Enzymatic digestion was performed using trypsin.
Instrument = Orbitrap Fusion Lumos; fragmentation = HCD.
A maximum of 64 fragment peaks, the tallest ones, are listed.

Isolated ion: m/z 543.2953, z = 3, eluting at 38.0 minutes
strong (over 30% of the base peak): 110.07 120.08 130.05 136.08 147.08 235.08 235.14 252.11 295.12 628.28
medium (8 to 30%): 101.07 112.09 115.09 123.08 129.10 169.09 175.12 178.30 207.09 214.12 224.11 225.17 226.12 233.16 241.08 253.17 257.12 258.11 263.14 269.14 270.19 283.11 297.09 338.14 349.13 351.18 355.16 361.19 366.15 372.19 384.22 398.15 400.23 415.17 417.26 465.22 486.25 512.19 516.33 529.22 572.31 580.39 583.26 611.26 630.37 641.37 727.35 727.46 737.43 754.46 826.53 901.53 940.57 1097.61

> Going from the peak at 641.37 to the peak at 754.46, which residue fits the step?
The residue mass of leucine or isoleucine (L/I) is 113.08, which matches the gap of 113.09.

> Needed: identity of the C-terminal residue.
Glutamine, symbol Q.

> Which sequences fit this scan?
- VYNHNVFLRLPQQ, probability 99%

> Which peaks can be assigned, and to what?
147.08 is y1, 372.19 is y3, 641.37 is y5, 754.46 is y6, 901.53 is y7, 263.14 is b2, 628.28 is b5, 727.35 is b6, 572.31 is b9(2+), 130.05 is y1-17, 257.12 is y2-18, 258.11 is y2-17, 355.16 is y3-17, 737.43 is y6-17, 1097.61 is y9-17, 611.26 is b5-17, 235.14 is a2, 214.12 is NV internal, 224.11 is NH-28 internal, 226.12 is PQ internal, 252.11 is NH internal, 270.19 is LR internal, 351.18 is HNV internal, 361.19 is NVF internal, 366.15 is NHN internal, 415.17 is YNH internal, 417.26 is FLR internal, 465.22 is NHNV internal, 516.33 is VFLR internal, 529.22 is YNHN internal, 101.07 is immonium Q, 110.07 is immonium H, 112.09 is immonium R-17, 120.08 is immonium F, 136.08 is immonium Y

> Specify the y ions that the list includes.
y1, y3, y5, y6 and y7.

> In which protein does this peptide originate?
Cryptocyanin (O3P69_003807, A0AAW0UFM7), residues 682 to 694.

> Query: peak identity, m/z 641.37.
Assignment for m/z 641.37: y5, i.e. the last 5 residues (RLPQQ), charge 1+.

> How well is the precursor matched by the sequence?
Calc. m/z 543.2950, error +0.6 ppm.